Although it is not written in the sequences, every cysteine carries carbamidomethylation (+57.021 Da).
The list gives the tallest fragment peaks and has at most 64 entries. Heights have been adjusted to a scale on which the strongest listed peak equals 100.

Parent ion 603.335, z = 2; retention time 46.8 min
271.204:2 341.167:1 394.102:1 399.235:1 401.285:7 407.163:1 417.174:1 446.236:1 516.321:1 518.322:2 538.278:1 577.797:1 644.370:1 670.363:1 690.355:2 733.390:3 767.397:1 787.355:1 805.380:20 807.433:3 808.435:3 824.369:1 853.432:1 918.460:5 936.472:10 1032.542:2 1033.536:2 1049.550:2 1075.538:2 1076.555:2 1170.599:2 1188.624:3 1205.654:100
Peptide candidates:
#1 LREYQDIIR (almost certain)
Molecular formula: C53H88N16O16; Share of listed intensity explained: 80%; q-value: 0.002; Source protein: Cell division protein ZipA (zipA, Q8X492); Position in protein: 313-321; Protein's organism: Escherichia coli
Explained peaks:
271.204 2 ?
341.167 1 ?
394.102 1 ?
399.235 1 b3
401.285 7 y3
407.163 1 ?
417.174 1 ?
446.236 1 ?
516.321 1 ?
518.322 2 ?
538.278 1 y8-NH3²⁺
577.797 1 ?
644.370 1 y5
670.363 1 ?
690.355 2 b5
733.390 3 ?
767.397 1 ?
787.355 1 ?
805.380 20 b6
807.433 3 y6
808.435 3 ?
824.369 1 ?
853.432 1 ?
918.460 5 b7
936.472 10 y7
1032.542 2 ?
1033.536 2 ?
1049.550 2 ?
1075.538 2 ?
1076.555 2 ?
1170.599 2 ?
1188.624 3 ?
1205.654 100 parent

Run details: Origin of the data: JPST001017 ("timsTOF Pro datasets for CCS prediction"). This one is from Escherichia coli. Digestion of the proteins employed trypsin. The experiment used timsTOF Pro as its mass spectrometer.